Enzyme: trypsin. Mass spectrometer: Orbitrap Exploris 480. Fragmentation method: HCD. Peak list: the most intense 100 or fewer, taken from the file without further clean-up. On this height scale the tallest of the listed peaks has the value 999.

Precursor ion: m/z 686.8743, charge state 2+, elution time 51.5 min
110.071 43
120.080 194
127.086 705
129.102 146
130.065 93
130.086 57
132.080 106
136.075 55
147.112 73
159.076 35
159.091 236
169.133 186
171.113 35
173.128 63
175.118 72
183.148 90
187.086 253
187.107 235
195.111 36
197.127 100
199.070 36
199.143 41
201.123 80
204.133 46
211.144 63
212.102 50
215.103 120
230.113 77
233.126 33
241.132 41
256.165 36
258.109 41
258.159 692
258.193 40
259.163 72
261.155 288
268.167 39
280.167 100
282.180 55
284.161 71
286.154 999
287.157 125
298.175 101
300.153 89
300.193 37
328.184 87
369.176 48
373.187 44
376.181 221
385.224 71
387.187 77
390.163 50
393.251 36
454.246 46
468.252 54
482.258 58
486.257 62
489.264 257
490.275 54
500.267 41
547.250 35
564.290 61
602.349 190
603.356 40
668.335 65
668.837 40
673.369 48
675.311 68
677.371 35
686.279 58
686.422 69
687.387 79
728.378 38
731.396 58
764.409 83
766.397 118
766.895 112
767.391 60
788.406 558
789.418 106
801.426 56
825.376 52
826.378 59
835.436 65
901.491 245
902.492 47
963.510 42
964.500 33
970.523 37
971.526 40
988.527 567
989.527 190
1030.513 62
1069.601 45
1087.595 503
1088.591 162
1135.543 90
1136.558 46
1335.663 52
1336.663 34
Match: VWVSLGEILDGGK [0.99]
Mods: none; Error: -4.2 ppm; Explained intensity: 57%; Backbone bonds with an ion: 11 of 12; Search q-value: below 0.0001; Precursor neutral mass: 1371.734 Da; Order taken from the database: V1-W2
Interpreted peaks: 286.154 is b2, 258.159 is a2, 988.527 is y10, 788.406 is y8, 1087.595 is y11, 261.155 is y3, 489.264 is y5, 901.491 is y9, 159.091 is imm. W, 187.107 is y2-NH3, 376.181 is y4, 989.527 is y10 13C, 602.349 is y6, 1088.591 is y11 13C, 129.102 is y1-H2O, 287.157 is b2 13C, 300.153 is internal-LGE, 201.123 is internal-SL, 387.187 is internal-SLGE, 147.112 is y1, 259.163 is a2 13C, 385.224 is b3, 173.128 is internal-SL-CO, 486.257 is y10-NH3²⁺, 731.396 is y7, 130.086 is y1-NH3, 282.180 is internal-VSL-H2O, 902.492 is y9 13C, 454.246 is b4-H2O, 204.133 is y2, 373.187 is internal-WVS, 971.526 is y10-H2O 13C, 603.356 is y6 13C, 970.523 is y10-H2O, 300.193 is internal-VSL, 171.113 is internal-LG